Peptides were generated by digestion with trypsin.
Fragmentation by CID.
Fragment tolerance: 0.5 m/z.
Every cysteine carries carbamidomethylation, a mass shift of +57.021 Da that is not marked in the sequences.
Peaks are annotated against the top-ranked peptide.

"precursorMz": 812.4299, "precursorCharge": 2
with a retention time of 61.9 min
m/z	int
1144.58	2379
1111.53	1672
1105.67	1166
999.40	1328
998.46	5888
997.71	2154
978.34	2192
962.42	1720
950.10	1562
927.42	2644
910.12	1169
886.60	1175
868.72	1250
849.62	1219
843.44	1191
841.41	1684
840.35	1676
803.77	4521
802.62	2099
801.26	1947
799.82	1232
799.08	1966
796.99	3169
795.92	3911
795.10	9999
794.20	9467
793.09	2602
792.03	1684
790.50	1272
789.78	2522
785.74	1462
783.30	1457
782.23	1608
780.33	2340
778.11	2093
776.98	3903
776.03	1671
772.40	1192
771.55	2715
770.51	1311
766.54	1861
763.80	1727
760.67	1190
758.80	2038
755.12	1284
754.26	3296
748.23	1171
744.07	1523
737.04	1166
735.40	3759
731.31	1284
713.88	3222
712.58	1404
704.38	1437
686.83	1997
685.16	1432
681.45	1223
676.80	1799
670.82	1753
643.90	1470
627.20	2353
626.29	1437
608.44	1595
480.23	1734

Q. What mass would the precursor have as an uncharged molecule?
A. 1622.845 Da, where the mass equals 2 times (m/z − 1.00728).

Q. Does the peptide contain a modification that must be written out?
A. Modified: yes (oxidation on M13).

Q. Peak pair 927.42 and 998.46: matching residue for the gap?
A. Between the peaks lies a gap of 71.04, matching alanine (A), for which the residue mass is 71.04.

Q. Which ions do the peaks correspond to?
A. 480.23 -> y(4), 627.20 -> y(5), 840.35 -> y(8), 927.42 -> y(9), 998.46 -> y(10), 1111.53 -> y(11), 670.82 -> y(14)^2, 626.29 -> b(7), 841.41 -> b(10), 1144.58 -> b(13), 608.44 -> b(7)-18, 803.77 -> parent-18^2, 999.40 -> y(10) M+1

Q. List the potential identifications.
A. LLGGATIASGGVM[Oxidation]PNIH
Confidence: 0.99
Lower-ranked matches: n/a

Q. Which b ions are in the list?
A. b7, b10 and b13.

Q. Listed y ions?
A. y4, y5, y8, y9, y10, y11 and y14.

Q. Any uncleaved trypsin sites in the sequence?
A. Missed cleavages: none.